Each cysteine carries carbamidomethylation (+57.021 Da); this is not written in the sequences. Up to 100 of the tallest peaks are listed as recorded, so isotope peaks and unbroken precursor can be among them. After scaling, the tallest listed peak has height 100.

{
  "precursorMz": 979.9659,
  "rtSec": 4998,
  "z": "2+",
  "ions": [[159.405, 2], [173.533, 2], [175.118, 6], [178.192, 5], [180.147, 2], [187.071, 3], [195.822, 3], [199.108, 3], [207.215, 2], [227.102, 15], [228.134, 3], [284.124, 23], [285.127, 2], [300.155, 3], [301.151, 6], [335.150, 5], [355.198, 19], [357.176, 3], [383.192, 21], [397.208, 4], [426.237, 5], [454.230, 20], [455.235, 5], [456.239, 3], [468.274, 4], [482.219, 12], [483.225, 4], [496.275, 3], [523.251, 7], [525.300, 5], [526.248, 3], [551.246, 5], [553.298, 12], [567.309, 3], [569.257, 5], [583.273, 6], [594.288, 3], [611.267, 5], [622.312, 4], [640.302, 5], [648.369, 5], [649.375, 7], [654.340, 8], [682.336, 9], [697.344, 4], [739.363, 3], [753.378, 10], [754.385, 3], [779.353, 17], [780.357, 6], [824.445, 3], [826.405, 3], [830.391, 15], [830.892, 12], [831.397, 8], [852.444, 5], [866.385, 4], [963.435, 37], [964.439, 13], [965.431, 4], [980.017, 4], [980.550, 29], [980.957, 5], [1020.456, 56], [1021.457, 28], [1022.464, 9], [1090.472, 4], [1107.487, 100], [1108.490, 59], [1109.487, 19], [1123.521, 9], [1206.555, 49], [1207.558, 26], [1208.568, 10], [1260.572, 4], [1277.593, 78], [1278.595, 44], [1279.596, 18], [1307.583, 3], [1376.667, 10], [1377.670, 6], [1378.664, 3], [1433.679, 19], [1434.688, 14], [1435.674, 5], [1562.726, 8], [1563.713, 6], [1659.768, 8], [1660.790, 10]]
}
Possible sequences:
- ADLPEGVAVSGPSPAEFCR 0.99
PTMs: only the fixed ones
Intensity explained: 82%
Backbone bonds with an ion: 16 of 18
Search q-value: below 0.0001
Taxon: Homo sapiens
Precursor neutral mass: 1957.917 Da
Order not shown by the fragments: A1-D2, P14-A15
Annotation:
175.118	y1
187.071	b2
199.108	int. PE-28
227.102	int. PE
228.134	int. GVA
284.124	int. PEG
285.127	int. PEG isotope
300.155	b3
335.150	y2
357.176	int. EGVA
383.192	int. PEGV
397.208	b4
454.230	int. PEGVA
455.235	int. PEGVA isotope
456.239	int. PEGVA 2nd isotope
482.219	y3
483.225	y3 isotope
526.248	b5
553.298	int. PEGVAV
583.273	b6
611.267	y4
682.336	b7
753.378	b8
754.385	b8 isotope
779.353	y6
780.357	y6 isotope
824.445	a9
830.391	y16^2+
830.892	y16^2+ isotope
831.397	y16^2+ 2nd isotope
852.444	b9
866.385	y7
963.435	y8
964.439	y8 isotope
1020.456	y9
1021.457	y9 isotope
1022.464	y9 2nd isotope
1090.472	y10-17
1107.487	y10
1108.490	y10 isotope
1109.487	y10 2nd isotope
1206.555	y11
1207.558	y11 isotope
1208.568	y11 2nd isotope
1260.572	y12-17
1277.593	y12
1278.595	y12 isotope
1279.596	y12 2nd isotope
1376.667	y13
1377.670	y13 isotope
1378.664	y13 2nd isotope
1433.679	y14
1434.688	y14 isotope
1562.726	y15
1659.768	y16

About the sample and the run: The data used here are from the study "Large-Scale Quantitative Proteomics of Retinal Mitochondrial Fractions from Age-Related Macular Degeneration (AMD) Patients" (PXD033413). Sample: Homo sapiens. Sample conditions: material: retinal pigment epithelium, organelle-enriched fraction; clinical group: early AMD (Minnesota Grading System stage 2). The sample was digested using trypsin. The mass spectrometer used for acquisition was Orbitrap Fusion Lumos.